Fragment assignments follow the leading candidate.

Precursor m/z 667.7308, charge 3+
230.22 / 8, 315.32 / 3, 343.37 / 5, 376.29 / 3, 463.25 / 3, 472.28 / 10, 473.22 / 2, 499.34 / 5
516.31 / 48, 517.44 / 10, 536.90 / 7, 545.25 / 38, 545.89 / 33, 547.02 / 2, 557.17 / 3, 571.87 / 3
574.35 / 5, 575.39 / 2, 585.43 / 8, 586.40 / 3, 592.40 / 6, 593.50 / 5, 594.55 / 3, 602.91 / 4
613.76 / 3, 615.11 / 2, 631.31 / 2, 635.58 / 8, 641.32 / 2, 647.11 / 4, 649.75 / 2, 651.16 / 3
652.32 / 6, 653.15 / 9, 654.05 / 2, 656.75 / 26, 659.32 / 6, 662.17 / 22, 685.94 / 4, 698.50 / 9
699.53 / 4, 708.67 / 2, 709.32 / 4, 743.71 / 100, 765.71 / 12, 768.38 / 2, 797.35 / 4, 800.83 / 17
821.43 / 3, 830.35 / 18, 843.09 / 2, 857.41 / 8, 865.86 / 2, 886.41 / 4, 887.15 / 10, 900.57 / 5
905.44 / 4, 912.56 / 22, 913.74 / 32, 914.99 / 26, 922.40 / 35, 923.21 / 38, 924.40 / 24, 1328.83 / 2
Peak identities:
315.32 a1
343.37 b1
472.28 b2
473.22 b2 M+1
499.34 y4-NH3
516.31 y4
517.44 y4 M+1
545.25 y7++
585.43 b3
586.40 b3 M+1
602.91 y8++
631.31 y5
635.58 b7++
652.32 y9++
685.94 b8++
698.50 b4
699.53 b4 M+1
743.71 b9++
765.71 y11++
800.83 b10++
830.35 y12++
857.41 b11++
912.56 b6
913.74 b12++
Proposed peptide: [+229.1629]-IELLVDK[+229.1629]TDNLNR
Confidence: 99%
Also possible: none close
Mods: a TMT 6/10/11-plex tag on the N-terminus and a TMT 6/10/11-plex tag on K7; Molecular formula: C82[13C]8H155N21[15N]2O27; Theoretical neutral mass: 2000.1672 Da; Explained intensity: 53%; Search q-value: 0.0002; Organism: Paratrimastix pyriformis; Precursor neutral mass: 2000.171 Da; Residues the ladder does not order: none

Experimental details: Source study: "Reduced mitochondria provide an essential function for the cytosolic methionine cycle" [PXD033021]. Source species: Paratrimastix pyriformis. The sample: material: cells; tmt channels: differential centrifugation subcellular fractions (LOPIT). Proteolytic enzyme: trypsin. Data were collected with CID fragmentation on Orbitrap Fusion. MS2 resolution: low (0.5 m/z tolerance).